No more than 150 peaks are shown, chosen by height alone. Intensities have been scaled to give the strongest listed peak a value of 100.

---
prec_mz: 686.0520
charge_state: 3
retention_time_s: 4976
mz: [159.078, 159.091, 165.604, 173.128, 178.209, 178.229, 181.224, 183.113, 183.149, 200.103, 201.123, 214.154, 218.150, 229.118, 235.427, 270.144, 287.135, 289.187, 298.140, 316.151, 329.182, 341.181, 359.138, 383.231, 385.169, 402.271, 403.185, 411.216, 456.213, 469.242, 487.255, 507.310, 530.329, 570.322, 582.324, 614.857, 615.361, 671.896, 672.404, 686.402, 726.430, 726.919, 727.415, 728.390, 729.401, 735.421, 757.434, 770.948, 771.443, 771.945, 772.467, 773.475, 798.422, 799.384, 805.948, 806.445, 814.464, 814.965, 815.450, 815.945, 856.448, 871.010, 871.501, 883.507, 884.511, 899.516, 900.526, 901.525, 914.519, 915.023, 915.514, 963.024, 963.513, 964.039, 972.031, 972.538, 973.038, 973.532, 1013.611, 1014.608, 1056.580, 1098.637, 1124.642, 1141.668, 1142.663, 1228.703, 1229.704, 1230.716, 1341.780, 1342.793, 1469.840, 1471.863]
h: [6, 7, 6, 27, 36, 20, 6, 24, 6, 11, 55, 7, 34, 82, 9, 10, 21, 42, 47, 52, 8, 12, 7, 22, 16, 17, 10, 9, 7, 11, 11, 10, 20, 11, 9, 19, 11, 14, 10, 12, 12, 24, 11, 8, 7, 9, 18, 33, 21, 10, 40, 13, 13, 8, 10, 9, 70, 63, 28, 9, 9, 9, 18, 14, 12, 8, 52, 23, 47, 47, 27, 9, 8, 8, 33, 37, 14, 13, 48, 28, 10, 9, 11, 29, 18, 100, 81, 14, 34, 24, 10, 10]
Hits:
* IDSLSAQLSQLQK[GG]QLAAK [near certain]
Chemical formula: C88H154N26O30
Precursor mass error: +0.9 ppm
Share of listed intensity explained: 74%
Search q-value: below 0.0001
Residues the ladder does not order: A17-K18
Peak annotations:
- internal-SA, 159.078
- internal-AQ, 200.103
- a2, 201.123
- y2, 218.150
- b2, 229.118
- internal-SAQ, 287.135
- y3, 289.187
- b3-H2O, 298.140
- b3, 316.151
- internal-QLS, 329.182
- y4, 402.271
- internal-DSLS, 403.185
- y8 2+, 507.310
- y5, 530.329
- y10 2+, 614.857
- y10 2+ isotope, 615.361
- y12-NH3 2+, 726.919
- y12-NH3 2+ isotope, 727.415
- y12 2+, 735.421
- y13 2+, 770.948
- y13 2+ isotope, 771.443
- y13 2+ 2nd isotope, 771.945
- y6, 772.467
- y6 isotope, 773.475
- y14-NH3 2+, 805.948
- y14-NH3 2+ isotope, 806.445
- y14 2+, 814.464
- y14 2+ isotope, 814.965
- y15 2+, 871.010
- y7-NH3, 883.507
- y7-NH3 isotope, 884.511
- y7, 900.526
- y7 isotope, 901.525
- y16 2+, 914.519
- y16 2+ isotope, 915.023
- y17-H2O 2+, 963.024
- y17-NH3 2+, 963.513
- y17 2+, 972.031
- y17 2+ isotope, 972.538
- y17 2+ 2nd isotope, 973.038
- y17 2+ 3rd isotope, 973.532
- y8, 1013.611
- y8 isotope, 1014.608
- y9-NH3, 1124.642
- y9, 1141.668
- y9 isotope, 1142.663
- y10, 1228.703
- y10 isotope, 1229.704
- y10 2nd isotope, 1230.716
- y11, 1341.780
- y11 isotope, 1342.793
- y12, 1469.840

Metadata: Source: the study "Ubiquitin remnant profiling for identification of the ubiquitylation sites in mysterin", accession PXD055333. The sample is from Homo sapiens. Proteins were subjected to digestion with trypsin. These are HCD spectra acquired on Orbitrap Fusion Lumos.